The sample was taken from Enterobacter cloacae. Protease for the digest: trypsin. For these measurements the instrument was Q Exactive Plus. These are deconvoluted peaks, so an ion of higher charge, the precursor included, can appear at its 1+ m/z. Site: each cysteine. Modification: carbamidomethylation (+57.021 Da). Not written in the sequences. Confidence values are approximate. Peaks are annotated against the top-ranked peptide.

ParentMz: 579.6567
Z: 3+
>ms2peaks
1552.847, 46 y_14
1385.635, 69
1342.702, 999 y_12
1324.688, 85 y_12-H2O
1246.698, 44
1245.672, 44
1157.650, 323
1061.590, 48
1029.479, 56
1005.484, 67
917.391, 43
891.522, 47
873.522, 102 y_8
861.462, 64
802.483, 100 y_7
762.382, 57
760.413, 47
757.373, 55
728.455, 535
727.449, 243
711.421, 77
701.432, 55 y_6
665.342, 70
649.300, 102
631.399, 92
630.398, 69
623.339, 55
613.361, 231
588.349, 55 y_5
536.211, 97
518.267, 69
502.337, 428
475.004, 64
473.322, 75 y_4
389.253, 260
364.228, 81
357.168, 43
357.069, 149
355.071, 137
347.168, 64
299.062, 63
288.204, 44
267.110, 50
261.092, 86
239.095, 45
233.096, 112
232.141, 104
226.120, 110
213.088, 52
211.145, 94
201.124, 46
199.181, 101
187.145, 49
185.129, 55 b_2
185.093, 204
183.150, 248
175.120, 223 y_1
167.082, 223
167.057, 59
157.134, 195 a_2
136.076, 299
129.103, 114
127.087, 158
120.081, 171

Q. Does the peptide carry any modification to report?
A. The answer is no.

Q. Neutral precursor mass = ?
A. Take the m/z, subtract 1.00728, multiply what remains by 3, and you get 1735.948 Da.

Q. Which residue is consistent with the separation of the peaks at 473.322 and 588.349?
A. Subtraction gives 115.027, which matches the residue mass of aspartate (D) (115.027).

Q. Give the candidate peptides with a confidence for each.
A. AIPLPDEQATLDLGKR, 99%